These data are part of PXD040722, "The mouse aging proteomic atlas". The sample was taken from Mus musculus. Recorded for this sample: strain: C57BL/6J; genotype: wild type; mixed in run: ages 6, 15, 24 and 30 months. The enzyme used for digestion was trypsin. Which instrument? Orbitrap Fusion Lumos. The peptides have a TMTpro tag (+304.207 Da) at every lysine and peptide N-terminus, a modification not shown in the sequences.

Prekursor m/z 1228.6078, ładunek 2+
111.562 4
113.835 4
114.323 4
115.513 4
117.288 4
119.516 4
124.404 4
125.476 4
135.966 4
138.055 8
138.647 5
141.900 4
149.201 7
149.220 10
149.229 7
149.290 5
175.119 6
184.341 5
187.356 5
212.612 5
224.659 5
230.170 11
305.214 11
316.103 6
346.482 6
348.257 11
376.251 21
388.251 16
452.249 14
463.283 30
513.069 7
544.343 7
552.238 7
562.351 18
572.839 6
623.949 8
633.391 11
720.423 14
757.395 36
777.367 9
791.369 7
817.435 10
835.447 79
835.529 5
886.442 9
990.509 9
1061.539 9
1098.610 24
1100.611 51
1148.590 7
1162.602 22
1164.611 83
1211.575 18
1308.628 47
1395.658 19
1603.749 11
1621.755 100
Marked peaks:
175.12 y1 +R
757.40 y8
886.44 y9 +E
1211.58 y13
1308.63 y14 +P
1395.66 y15 +S
1621.76 y17 +PE
376.25 b1 +A
463.28 b2 +S
562.35 b3 +V
633.39 b4 +A
720.42 b5 +S
835.45 b6 +D
1061.54 b8 +PE
1603.75 y17-18
544.34 b3-18
817.44 b6-18
348.26 a1
552.24 internal-PPGGNE
305.21 whole tag
Call: ASVASDPESPPGGNEPAAASGQR
Match confidence: 0.99
Calculated monoisotopic mass: 2455.1900 Da | Mass error: +4.5 ppm | Cleavages seen: 12 of 22 | Protein match: mRNA cap guanine-N(7) methyltransferase (Rnmt, Q9D0L8) | Species: Mus musculus